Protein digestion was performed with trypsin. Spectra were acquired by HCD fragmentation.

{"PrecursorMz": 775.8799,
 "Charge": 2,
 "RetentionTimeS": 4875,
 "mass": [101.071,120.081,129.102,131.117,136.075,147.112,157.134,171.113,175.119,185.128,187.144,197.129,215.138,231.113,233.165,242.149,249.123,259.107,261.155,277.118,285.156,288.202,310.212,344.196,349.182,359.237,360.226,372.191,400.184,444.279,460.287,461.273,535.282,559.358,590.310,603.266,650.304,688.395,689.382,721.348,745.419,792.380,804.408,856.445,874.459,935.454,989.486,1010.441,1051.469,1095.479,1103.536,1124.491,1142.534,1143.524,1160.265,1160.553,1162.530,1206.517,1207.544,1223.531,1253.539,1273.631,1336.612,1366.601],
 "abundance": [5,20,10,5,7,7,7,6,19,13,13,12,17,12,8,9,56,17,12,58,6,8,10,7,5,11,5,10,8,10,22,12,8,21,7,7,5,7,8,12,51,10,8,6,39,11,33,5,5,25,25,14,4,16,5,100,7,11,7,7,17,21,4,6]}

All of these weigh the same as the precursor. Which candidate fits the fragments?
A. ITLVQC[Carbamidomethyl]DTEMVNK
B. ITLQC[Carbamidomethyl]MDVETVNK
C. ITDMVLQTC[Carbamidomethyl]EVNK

Choice B, ITLQC[Carbamidomethyl]MDVETVNK. The b and y ions that match come to 8 for A, 12 for B and 5 for C.

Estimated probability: 99%
Peak assignments: 101.071 = imm Q, 129.102 = y(1)-H2O, 147.112 = y(1), 187.144 = a(2), 197.129 = b(2)-H2O, 215.138 = b(2), 261.155 = y(2), 310.212 = b(3)-H2O, 360.226 = y(3), 461.273 = y(4), 590.310 = y(5), 603.266 = y(10)-H2O²⁺, 689.382 = y(6), 804.408 = y(7), 935.454 = y(8), 1095.479 = y(9), 1206.517 = y(10)-NH3, 1223.531 = y(10), 1336.612 = y(11)
Probably co-isolated: EFIGNDEGEVTAIR (2+), giving 175.119 = y(1), 277.118 = b(2), 288.202 = y(2), 359.237 = y(3), 460.287 = y(4), 559.358 = y(5), 688.395 = y(6), 745.419 = y(7), 874.459 = y(8), 989.486 = y(9), 1103.536 = y(10), 1160.553 = y(11), 1273.631 = y(12)